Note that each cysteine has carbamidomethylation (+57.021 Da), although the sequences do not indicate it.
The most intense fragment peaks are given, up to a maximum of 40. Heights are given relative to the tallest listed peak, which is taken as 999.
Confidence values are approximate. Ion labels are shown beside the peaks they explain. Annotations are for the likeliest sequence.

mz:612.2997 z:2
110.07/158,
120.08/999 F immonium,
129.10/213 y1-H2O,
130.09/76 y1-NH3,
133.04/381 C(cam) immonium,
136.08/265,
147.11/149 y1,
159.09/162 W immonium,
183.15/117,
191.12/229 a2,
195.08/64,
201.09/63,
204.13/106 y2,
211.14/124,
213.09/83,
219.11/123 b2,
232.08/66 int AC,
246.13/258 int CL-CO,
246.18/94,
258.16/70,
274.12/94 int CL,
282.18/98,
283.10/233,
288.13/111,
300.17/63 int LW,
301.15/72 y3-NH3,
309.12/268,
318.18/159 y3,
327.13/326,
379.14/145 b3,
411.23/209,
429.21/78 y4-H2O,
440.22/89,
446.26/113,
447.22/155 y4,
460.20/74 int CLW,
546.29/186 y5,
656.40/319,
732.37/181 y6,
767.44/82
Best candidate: FACLWVENGK (secure)
Elemental formula: C56H82N14O15S
Calculated monoisotopic mass: 1222.5805 Da
Precursor error: +3.6 ppm
Intensity explained: 58%
Bond coverage: 8 of 9
From protein: Metalloprotease TldD/E C-terminal domain-containing protein (HMPREF9195_00436, A0AA87NSM9)
Observed mass: 1222.585 Da
Order taken from the database: F1-A2

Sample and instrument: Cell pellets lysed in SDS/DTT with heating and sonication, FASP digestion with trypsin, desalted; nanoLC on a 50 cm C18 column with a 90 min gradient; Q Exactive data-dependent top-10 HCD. The sample: material: cell pellet. The proteins were cleaved with trypsin. Recorded on Q Exactive.